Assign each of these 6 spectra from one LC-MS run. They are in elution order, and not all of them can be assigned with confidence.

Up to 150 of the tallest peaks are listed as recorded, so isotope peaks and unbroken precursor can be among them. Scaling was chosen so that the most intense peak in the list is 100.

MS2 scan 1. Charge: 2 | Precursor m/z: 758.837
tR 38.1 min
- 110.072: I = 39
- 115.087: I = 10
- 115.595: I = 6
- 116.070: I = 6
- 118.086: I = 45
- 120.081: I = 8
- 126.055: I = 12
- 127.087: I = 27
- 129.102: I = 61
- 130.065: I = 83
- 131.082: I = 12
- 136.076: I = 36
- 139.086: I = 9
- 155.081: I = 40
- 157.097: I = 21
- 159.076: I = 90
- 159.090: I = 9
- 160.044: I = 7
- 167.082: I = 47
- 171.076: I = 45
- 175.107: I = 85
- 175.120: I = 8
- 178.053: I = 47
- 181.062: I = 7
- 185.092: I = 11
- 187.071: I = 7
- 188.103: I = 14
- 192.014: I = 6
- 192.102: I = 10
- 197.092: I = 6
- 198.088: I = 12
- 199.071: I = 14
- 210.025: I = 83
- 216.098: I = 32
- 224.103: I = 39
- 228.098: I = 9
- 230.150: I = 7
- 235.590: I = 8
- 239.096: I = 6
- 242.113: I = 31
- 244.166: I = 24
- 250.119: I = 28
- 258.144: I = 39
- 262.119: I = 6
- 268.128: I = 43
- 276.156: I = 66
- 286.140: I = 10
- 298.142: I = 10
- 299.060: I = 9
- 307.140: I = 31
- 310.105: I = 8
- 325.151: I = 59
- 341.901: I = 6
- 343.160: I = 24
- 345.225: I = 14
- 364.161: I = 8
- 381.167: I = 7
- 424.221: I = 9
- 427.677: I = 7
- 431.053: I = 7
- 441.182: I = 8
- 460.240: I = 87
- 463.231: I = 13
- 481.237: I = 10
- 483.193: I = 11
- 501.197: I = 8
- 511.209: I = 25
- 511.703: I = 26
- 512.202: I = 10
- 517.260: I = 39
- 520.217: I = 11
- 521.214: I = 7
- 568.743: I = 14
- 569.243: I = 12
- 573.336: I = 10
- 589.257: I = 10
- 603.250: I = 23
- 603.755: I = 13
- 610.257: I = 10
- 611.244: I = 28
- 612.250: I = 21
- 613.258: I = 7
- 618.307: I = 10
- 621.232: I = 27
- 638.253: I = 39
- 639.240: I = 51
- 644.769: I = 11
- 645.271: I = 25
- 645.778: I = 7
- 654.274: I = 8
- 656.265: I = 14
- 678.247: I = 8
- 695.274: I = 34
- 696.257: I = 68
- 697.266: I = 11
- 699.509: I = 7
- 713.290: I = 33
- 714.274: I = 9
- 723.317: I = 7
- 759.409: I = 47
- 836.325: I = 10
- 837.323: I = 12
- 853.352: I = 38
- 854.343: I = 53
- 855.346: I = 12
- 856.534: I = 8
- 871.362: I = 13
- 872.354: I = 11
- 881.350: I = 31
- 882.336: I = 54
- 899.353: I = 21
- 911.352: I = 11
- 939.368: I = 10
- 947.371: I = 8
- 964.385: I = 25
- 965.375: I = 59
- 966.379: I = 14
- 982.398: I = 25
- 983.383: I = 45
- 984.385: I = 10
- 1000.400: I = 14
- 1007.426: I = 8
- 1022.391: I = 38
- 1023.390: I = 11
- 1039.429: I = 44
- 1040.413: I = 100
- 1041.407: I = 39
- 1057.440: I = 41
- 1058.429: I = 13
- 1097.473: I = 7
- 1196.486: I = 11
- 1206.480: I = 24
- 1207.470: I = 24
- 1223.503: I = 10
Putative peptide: QSESSHGWTGPSTGV
Chance of being right: 99%
Lower-ranked matches: n/a
Modifications: none | Protein: Filaggrin (FLG, P20930) | Specificity: one end was not made by the enzyme
Fragment ions: Imm-H 110.072, y1 118.086, internal GP-CO 127.087, internal TG-CO 131.082, internal GP 155.081, y2-H2O 157.097, internal TG 159.076, Imm-W 159.090, internal PS-H2O 167.082, y2 175.107, internal PS 185.092, a2 188.103, b2-H2O 198.088, b2-NH3 199.071, b2 216.098, internal GPS-H2O 224.103, internal GPS 242.113, y3-H2O 258.144, internal PST-H2O 268.128, y3 276.156, internal PST 286.140, internal TGPS 343.160, internal HGW 381.167, b8-H2O++ 441.182, y5 460.240, b5-H2O 501.197, y6 517.260, b10-H2O++ 520.217, b11-H2O++ 568.743, b11-H2O++ iso1 569.243, y7 618.307, b6-H2O 638.253, b6-NH3 639.240, b6 656.265, b7-H2O 695.274, b7-NH3 696.257, b7-NH3 iso1 697.266, b7 713.290, b8-H2O 881.350, b8-NH3 882.336, b8 899.353, b9-H2O 982.398, b9-NH3 983.383, b9-NH3 iso1 984.385, b9 1000.400, b10-H2O 1039.429, b10-NH3 1040.413, b10-NH3 iso1 1041.407, b10 1057.440, b12-H2O 1223.503

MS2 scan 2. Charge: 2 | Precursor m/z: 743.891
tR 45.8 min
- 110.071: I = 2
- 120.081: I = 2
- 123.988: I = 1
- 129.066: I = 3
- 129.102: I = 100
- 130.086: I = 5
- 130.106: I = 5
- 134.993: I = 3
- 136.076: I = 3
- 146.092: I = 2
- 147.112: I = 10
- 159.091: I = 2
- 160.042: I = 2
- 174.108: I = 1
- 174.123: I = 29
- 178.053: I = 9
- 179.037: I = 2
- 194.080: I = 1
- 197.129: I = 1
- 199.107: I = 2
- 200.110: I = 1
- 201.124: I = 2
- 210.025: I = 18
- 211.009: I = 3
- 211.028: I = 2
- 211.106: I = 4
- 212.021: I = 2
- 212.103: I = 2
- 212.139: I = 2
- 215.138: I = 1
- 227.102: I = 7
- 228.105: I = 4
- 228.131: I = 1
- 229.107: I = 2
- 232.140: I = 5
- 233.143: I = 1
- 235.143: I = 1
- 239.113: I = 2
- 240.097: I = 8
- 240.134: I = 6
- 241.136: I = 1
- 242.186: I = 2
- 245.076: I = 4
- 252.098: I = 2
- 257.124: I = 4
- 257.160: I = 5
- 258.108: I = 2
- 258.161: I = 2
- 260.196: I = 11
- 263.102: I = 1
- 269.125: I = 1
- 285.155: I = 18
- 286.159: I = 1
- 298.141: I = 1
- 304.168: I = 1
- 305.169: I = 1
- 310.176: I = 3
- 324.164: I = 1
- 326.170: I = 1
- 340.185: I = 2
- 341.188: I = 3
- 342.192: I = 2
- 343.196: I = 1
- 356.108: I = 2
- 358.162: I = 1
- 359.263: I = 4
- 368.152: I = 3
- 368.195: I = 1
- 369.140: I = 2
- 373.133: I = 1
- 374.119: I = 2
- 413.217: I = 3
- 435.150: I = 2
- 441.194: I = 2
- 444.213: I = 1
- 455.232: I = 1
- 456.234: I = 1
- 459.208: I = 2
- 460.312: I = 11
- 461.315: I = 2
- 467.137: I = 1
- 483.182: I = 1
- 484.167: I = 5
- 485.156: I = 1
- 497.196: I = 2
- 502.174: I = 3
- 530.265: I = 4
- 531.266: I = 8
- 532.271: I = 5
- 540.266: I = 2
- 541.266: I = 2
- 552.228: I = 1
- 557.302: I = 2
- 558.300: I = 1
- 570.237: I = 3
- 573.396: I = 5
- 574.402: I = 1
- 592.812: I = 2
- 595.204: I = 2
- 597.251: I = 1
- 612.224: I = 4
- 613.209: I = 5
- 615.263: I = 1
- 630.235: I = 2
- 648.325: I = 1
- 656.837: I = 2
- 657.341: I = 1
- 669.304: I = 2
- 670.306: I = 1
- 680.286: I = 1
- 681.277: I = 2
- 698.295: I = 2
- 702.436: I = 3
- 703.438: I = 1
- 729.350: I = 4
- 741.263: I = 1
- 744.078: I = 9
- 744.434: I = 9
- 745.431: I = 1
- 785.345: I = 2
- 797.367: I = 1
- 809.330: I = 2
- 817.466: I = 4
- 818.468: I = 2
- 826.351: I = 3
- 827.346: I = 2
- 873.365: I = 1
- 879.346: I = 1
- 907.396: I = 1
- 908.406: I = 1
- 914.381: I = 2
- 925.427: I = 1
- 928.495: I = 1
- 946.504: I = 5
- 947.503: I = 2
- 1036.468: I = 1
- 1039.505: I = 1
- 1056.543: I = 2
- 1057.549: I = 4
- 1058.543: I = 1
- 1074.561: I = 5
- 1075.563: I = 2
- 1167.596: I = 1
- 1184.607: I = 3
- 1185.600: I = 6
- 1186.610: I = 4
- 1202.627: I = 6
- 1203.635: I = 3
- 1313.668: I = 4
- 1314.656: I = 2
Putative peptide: (cam)-VQQQEDEITVLK
Chance of being right: 70%
Lower-ranked matches: n/a
Fragment ions: a1 129.102, y1-NH3 130.086, a1 iso1 130.106, y1 147.112, internal IT-H2O 197.129, internal TV 201.124, internal IT 215.138, internal QE-H2O 240.097, y2-H2O 242.186, internal ED 245.076, internal QQ 257.124, a2 257.160, internal QE 258.108, a2 iso1 258.161, y2 260.196, b2 285.155, b2 iso1 286.159, internal EDE-H2O 356.108, internal DEI 358.162, y3 359.263, internal QED 373.133, internal EDE 374.119, b3 413.217, internal DEIT 459.208, y4 460.312, y4 iso1 461.315, internal QEDE 502.174, b4 541.266, y5 573.396, y5 iso1 574.402, y10-H2O++ 592.812, y11-H2O++ 656.837, y11-H2O++ iso1 657.341, y6 702.436, y6 iso1 703.438, b6 785.345, y7 817.466, y7 iso1 818.468, b7 914.381, y8-H2O 928.495, y8 946.504, y8 iso1 947.503, y9-H2O 1056.543, y9-NH3 1057.549, y9-NH3 iso1 1058.543, y9 1074.561, y9 iso1 1075.563, y10-H2O 1184.607, y10-NH3 1185.600, y10-NH3 iso1 1186.610, y10 1202.627, y10 iso1 1203.635, y11-NH3 1313.668

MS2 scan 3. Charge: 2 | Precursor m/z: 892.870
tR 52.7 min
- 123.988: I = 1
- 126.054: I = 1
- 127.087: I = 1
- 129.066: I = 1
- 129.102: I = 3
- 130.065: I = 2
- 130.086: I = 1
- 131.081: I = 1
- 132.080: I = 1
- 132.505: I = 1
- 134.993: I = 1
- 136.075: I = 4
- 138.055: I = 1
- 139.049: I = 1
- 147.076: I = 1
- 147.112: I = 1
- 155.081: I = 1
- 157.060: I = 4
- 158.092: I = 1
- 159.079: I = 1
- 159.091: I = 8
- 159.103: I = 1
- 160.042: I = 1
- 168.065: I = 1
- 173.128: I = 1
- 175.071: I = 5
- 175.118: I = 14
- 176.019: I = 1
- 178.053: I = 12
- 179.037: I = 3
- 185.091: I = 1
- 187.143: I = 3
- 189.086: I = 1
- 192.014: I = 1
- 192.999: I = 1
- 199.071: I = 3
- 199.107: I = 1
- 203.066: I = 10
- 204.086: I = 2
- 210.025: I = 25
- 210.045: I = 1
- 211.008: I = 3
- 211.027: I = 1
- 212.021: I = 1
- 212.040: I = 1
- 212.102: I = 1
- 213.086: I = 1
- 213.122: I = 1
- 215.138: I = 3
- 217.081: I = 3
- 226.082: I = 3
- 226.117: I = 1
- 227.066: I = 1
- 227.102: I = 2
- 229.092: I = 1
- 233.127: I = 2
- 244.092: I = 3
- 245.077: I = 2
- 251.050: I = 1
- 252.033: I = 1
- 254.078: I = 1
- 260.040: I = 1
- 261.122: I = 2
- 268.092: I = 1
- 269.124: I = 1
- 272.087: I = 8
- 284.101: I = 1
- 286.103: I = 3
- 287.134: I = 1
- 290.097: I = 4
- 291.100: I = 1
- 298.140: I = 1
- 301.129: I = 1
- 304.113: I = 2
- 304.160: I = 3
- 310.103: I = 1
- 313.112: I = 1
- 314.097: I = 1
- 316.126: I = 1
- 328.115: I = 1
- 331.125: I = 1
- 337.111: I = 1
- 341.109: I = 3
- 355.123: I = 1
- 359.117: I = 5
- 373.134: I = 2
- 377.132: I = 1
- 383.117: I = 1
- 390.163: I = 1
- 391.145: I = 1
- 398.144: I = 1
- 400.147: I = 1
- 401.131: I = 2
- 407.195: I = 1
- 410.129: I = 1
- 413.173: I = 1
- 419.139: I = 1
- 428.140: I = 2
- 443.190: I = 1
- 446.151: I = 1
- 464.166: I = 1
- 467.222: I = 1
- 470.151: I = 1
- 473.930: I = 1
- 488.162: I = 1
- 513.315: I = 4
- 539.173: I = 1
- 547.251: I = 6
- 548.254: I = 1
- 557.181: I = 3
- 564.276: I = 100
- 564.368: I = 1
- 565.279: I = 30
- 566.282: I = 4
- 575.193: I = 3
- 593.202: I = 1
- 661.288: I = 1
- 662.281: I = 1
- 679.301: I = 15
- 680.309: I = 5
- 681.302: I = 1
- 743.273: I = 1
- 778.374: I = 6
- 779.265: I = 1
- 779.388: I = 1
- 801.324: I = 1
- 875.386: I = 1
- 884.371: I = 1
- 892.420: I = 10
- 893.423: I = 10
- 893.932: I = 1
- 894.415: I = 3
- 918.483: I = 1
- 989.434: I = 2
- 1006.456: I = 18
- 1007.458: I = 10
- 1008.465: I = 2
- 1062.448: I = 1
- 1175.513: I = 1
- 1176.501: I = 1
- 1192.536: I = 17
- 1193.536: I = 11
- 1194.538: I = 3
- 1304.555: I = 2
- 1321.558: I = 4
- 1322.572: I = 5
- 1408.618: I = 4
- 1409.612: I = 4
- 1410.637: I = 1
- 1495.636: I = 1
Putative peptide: SDSSSEWNNVDPYER
Chance of being right: 99%
Lower-ranked matches: n/a
Modifications: none | Protein: Calpain-1 catalytic subunit (CAPN1, P07384) | Specificity: one end was not made by the enzyme
Fragment ions: Imm-Y 136.075, y1-NH3 158.092, Imm-W 159.091, a2 175.071, y1 175.118, internal DP-CO 185.091, internal SE-CO 189.086, internal SE-H2O 199.071, b2 203.066, internal DP 213.086, internal SE 217.081, internal NN 229.092, internal PY-CO 233.127, internal PY 261.122, b3-H2O 272.087, internal SSE-H2O 286.103, y2-NH3 287.134, b3 290.097, b3 iso1 291.100, internal WN 301.129, internal SSE 304.113, y2 304.160, internal EW 316.126, b4-H2O 359.117, b4 377.132, internal PYE 390.163, internal SSSE 391.145, internal NNVD 443.190, b5-H2O 446.151, b5 464.166, y3 467.222, y4-NH3 547.251, y4-NH3 iso1 548.254, y4 564.276, y4 iso1 565.279, y4 iso2 566.282, b6-H2O 575.193, b6 593.202, y10++ 661.288, y5-NH3 662.281, y5 679.301, y5 iso1 680.309, y6 778.374, y7-NH3 875.386, y8-NH3 989.434, y8 1006.456, y8 iso1 1007.458, y8 iso2 1008.465, y9-NH3 1175.513, y9 1192.536, y9 iso1 1193.536, y9 iso2 1194.538, y10-NH3 1304.555, y11 1408.618, y11 iso1 1409.612, y12 1495.636

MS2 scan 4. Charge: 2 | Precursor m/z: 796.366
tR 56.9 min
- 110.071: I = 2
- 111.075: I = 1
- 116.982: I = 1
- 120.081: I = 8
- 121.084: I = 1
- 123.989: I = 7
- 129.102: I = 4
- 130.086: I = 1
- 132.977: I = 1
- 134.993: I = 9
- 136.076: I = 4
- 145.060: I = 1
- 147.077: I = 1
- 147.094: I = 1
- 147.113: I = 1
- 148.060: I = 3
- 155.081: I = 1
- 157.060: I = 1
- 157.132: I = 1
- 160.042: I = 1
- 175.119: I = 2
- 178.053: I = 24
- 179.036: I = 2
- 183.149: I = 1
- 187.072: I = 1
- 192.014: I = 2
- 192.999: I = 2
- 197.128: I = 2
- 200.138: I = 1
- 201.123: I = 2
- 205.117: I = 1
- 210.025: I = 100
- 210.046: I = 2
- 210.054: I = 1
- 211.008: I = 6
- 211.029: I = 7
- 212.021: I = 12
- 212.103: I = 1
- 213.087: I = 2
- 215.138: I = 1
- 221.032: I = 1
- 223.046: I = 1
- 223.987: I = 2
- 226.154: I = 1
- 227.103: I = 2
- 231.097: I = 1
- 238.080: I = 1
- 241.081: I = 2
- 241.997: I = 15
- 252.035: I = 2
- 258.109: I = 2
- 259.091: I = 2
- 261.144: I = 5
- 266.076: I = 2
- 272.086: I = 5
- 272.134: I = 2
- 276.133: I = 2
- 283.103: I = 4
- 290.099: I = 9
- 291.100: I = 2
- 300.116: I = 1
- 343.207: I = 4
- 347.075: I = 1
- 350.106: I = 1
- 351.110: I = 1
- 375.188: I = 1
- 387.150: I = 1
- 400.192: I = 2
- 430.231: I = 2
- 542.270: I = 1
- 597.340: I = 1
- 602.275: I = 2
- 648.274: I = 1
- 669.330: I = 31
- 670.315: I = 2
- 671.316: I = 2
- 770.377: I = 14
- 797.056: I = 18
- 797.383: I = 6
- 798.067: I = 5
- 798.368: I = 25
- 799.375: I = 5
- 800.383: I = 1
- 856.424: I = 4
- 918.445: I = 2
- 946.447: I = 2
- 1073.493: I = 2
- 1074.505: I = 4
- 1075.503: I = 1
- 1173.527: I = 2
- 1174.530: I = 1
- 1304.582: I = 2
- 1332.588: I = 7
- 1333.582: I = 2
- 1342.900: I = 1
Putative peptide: RDPTAEQFQEELE
Chance of being right: 60%
Lower-ranked matches: n/a
Fragment ions: Imm-F 120.081, Imm-F iso1 121.084, y1 148.060, y2 261.144, b2 272.134, b6 670.315, b6 iso1 671.316, a7 770.377, b7 798.368, b7 iso1 799.375, b7 iso2 800.383, b9 1073.493

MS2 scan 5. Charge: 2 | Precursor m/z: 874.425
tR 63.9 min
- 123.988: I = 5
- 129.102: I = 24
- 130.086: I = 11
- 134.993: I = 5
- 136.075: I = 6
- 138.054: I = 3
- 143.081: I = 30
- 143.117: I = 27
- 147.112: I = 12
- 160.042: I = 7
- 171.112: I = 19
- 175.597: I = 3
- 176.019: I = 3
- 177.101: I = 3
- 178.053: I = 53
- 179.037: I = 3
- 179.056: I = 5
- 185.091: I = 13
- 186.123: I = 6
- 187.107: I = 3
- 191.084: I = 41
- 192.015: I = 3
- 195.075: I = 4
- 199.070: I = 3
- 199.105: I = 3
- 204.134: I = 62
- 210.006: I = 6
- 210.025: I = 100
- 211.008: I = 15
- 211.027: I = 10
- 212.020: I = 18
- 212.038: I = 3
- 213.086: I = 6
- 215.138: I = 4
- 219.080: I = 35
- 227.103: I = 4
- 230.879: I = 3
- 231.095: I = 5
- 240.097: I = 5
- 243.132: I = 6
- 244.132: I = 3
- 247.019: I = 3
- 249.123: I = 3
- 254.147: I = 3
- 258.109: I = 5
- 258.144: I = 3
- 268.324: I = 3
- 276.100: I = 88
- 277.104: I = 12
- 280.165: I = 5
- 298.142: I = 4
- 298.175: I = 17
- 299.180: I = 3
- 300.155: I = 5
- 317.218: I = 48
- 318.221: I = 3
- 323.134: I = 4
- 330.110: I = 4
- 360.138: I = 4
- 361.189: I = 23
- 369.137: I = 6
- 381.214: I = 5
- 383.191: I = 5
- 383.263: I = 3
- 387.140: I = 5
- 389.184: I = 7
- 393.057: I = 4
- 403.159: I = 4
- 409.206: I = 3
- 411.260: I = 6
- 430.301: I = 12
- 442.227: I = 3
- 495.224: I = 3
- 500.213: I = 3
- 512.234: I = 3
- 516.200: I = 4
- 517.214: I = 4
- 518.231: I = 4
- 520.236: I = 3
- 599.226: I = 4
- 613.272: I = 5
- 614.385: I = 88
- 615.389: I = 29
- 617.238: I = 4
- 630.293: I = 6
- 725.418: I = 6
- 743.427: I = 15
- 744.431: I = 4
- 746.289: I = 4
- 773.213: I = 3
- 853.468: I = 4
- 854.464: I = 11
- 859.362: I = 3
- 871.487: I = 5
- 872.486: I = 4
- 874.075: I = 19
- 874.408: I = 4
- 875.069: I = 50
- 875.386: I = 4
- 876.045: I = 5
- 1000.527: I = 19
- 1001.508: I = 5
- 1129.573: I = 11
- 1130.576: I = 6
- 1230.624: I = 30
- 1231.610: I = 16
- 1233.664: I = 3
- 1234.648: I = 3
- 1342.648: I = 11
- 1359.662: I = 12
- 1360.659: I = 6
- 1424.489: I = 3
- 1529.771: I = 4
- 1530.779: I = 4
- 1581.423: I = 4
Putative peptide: SMGLETEEQEPSIIGK
Chance of being right: 99%
Lower-ranked matches: n/a
Modifications: none | Protein: Protein-glutamine gamma-glutamyltransferase E (TGM3, Q08188) | Specificity: one end was not made by the enzyme
Fragment ions: y1-H2O 129.102, y1-NH3 130.086, internal GL-CO 143.117, y1 147.112, internal GL 171.112, internal PS 185.091, y2-H2O 186.123, y2-NH3 187.107, a2 191.084, internal EP-CO 199.105, y2 204.134, internal ET-H2O 213.086, internal LE-CO 215.138, b2 219.080, internal EP 227.103, internal ET 231.095, internal EQ-H2O 240.097, internal LE 243.132, internal EQ 258.109, b3 276.100, b3 iso1 277.104, internal PSI-H2O 280.165, internal PSI 298.175, internal PSI iso1 299.180, internal GLE 300.155, y3 317.218, y3 iso1 318.221, internal ETE 360.138, a4 361.189, b4 389.184, internal PSII 411.260, y4 430.301, b5-H2O 500.213, b5 518.231, y6 614.385, y6 iso1 615.389, y7-H2O 725.418, y7 743.427, y7 iso1 744.431, y8-H2O 853.468, y8-NH3 854.464, y8 871.487, y8 iso1 872.486, y9 1000.527, y10 1129.573, y10 iso1 1130.576, y11 1230.624, y12 1359.662, y12 iso1 1360.659, y14 1529.771, y14 iso1 1530.779

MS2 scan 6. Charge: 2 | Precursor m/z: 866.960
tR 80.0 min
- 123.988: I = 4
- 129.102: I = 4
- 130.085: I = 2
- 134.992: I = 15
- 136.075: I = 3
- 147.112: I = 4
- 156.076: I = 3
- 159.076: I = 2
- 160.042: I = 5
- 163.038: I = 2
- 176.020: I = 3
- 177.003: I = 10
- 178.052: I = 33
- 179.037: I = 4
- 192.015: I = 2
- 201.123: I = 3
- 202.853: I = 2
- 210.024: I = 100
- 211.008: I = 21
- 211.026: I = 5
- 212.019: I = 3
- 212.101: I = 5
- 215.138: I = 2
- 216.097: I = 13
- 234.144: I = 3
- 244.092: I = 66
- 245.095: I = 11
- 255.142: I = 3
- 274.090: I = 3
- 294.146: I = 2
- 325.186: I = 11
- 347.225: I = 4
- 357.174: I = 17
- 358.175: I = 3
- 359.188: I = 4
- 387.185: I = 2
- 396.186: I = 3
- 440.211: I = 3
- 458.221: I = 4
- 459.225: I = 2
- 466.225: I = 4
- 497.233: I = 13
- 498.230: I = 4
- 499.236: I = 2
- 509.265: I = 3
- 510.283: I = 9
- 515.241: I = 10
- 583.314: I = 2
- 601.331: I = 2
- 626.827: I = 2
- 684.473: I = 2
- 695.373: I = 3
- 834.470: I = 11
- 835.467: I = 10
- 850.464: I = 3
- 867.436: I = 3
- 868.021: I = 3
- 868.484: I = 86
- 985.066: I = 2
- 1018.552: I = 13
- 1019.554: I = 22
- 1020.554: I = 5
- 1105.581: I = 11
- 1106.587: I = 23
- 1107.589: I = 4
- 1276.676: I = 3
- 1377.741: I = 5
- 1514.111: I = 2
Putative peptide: (cam)-ADLTGISPSPNLYLSK
Chance of being right: 75%
Lower-ranked matches: n/a
Fragment ions: y1-H2O 129.102, y1-NH3 130.085, Imm-Y 136.075, y1 147.112, a2 216.097, y2 234.144, b2 244.092, b2 iso1 245.095, internal PNL 325.186, y3 347.225, b3 357.174, b3 iso1 358.175, internal TGIS 359.188, internal DLTG 387.185, internal PSPN 396.186, b4-H2O 440.211, b4 458.221, b4 iso1 459.225, b5-H2O 497.233, internal PSPNL 509.265, y4 510.283, b5 515.241, y11-NH3++ 601.331, y7 834.470, y7 iso1 835.467, y9 1018.552, y10 1105.581

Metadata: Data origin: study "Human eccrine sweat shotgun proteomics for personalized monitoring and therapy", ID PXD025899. Species: Homo sapiens. Sample conditions: run type: pooled QC. Enzyme: trypsin. The fragmentation method was HCD, and the measurements were made on Q Exactive Plus.